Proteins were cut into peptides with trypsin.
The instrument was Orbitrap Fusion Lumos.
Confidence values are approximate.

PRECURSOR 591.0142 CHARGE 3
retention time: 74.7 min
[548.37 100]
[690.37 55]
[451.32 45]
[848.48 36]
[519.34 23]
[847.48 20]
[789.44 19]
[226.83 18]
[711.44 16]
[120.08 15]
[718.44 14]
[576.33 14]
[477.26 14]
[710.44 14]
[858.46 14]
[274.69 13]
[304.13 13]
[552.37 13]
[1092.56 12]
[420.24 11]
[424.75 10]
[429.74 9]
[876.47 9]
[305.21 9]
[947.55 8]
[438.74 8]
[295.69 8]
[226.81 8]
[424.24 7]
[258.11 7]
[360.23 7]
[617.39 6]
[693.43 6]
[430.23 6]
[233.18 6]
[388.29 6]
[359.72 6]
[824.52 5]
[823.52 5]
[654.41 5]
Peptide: [+304.2071]-N[+0.9840]GVNVSFSIPK[+304.2071] [secure, 99%]
Molecular formula: C68[13C]14H133N15[15N]4O23
Calculated mass: 1770.0173 Da
Precursor error: +2.0 ppm
Cleavages seen: 8 of 10
Peaks accounted for:
[548.37 100] = y2+
[690.37 55] = b4+
[451.32 45] = y1+
[848.48 36] = unknown
[519.34 23] = unknown
[847.48 20] = unknown
[789.44 19] = b5+
[226.83 18] = unknown
[711.44 16] = unknown
[120.08 15] = imm. F
[718.44 14] = unknown
[576.33 14] = b3+
[477.26 14] = b2+
[710.44 14] = unknown
[858.46 14] = b6-H2O+
[274.69 13] = y2++
[304.13 13] = unknown
[552.37 13] = unknown
[1092.56 12] = b8-H2O+
[420.24 11] = b1+
[424.75 10] = unknown
[429.74 9] = unknown
[876.47 9] = b6+
[305.21 9] = cleaved tag
[947.55 8] = unknown
[438.74 8] = unknown
[295.69 8] = unknown
[226.81 8] = unknown
[424.24 7] = unknown
[258.11 7] = unknown
[360.23 7] = unknown
[617.39 6] = unknown
[693.43 6] = unknown
[430.23 6] = unknown
[233.18 6] = unknown
[388.29 6] = unknown
[359.72 6] = unknown
[824.52 5] = unknown
[823.52 5] = unknown
[654.41 5] = unknown